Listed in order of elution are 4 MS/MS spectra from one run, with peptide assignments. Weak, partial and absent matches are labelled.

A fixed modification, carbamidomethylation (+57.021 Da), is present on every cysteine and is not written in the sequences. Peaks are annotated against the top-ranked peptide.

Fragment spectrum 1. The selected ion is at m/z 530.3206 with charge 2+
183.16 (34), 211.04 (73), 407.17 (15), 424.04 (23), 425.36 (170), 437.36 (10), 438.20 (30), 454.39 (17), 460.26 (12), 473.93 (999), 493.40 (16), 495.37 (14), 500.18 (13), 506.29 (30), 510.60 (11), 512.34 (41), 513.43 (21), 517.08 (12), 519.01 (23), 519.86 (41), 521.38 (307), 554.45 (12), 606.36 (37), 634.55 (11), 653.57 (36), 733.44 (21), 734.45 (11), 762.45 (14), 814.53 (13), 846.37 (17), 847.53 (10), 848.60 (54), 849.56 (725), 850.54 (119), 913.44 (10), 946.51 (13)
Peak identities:
653.57	y5
849.56	y7
425.36	y7 2+
473.93	y8 2+
211.04	b2
506.29	b5
183.16	a2
606.36	a6
521.38	precursor-H2O 2+
850.54	y7 M+1
Match: IPPVVQLCK[+6.0201] (confident)

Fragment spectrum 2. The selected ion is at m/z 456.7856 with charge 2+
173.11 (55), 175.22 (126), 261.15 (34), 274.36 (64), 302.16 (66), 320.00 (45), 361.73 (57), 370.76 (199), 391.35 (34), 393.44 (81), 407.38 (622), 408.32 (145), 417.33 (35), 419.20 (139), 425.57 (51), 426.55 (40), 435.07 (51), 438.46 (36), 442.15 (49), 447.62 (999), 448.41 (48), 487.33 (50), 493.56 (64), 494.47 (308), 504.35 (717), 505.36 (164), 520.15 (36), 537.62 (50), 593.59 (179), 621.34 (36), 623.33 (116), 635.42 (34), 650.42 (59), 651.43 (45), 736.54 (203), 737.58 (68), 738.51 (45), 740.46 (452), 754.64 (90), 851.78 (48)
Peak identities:
393.44	y3
494.47	y4
593.59	y5
740.46	y6
370.76	y6 2+
173.11	b2
419.20	b4
520.15	b5
302.16	b3-H2O
391.35	a4
447.62	precursor-H2O 2+
Match: ATFVTLVR[+6.0201] (confident)

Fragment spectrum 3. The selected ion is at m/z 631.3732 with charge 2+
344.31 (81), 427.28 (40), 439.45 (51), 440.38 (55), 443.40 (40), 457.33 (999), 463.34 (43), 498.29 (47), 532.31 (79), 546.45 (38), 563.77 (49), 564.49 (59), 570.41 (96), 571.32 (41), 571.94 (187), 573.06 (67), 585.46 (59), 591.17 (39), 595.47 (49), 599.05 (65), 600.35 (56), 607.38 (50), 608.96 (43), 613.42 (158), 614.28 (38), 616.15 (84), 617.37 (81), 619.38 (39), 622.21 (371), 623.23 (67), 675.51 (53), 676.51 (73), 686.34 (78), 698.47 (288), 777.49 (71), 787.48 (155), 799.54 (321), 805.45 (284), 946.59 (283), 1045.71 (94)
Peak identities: nothing assigned
Match: no confident match

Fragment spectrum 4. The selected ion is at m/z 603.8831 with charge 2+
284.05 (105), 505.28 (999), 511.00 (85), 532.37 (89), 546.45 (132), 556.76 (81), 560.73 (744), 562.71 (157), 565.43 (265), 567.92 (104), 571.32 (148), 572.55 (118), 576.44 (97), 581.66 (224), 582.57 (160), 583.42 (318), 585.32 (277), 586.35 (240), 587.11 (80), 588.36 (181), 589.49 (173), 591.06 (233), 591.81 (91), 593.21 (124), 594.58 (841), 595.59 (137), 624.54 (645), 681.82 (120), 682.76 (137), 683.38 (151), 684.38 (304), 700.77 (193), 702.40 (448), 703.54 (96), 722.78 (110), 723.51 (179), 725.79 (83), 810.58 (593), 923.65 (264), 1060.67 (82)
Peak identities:
624.54	y5
723.51	y6
810.58	y7
923.65	y8
583.42	b6
565.43	b6-H2O
594.58	precursor-H2O 2+
Match: IAVISVLPNFK[+6.0201] (confident)

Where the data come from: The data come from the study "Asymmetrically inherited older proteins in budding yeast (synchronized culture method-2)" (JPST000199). Organism of origin: Saccharomyces cerevisiae. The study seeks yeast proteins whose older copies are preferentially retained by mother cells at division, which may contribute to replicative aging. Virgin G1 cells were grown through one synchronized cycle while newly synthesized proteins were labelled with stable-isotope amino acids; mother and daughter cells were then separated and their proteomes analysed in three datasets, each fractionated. Sample details: run type: fraction series; material: mother cells; time: one synchronized cell cycle from virgin G1 cells; fraction: 23. The proteins underwent trypsin digestion. Acquired on LTQ Orbitrap. Expect fragment mass errors of up to 0.5 m/z.